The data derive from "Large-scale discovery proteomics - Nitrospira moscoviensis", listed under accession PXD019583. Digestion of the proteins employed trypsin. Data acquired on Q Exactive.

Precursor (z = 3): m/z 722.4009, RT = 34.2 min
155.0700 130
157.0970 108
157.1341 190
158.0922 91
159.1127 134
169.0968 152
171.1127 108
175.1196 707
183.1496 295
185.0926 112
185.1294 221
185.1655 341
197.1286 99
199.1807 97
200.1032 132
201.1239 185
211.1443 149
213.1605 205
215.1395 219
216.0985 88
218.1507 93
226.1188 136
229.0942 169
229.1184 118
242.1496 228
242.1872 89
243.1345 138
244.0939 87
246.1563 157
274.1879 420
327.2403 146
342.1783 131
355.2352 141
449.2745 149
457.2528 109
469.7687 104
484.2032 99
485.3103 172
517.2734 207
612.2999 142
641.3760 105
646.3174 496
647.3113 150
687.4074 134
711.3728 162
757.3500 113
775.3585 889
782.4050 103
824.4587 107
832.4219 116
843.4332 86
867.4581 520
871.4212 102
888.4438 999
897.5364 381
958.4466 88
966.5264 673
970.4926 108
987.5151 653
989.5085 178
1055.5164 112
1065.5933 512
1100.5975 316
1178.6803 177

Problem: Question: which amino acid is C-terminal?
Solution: R, that is, arginine.

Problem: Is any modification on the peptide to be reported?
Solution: None.

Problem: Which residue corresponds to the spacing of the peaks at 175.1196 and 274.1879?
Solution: Between the peaks lies a gap of 99.0683, matching valine (V), for which the residue mass is 99.0684.

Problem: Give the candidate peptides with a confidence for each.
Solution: {"ALGLKPGDDVVLVLEENEVR": "confident, 99%"}

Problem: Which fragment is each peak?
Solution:
y1 175.12
y2 274.19
y4 517.27
y5 646.32
y6 775.36
y7 888.44
y8 987.52
y9 1100.60
b2 185.13
b3 242.15
b4 355.24
b9 867.46
b10 966.53
b11 1065.59
b12 1178.68
y1-17 158.09
y6-18 757.35
y7-17 871.42
y8-17 970.49
b14-17(2+) 687.41
a2 157.13
a4 327.24
int(LG) 171.11
int(VL-28) 185.17
int(EV-28) 201.12
int(VL) 213.16
int(LE-28) 215.14
int(EN-28) 216.10
int(EV) 229.12
int(LK) 242.19
int(LE) 243.13
int(EN) 244.09
int(PGDDV) 484.20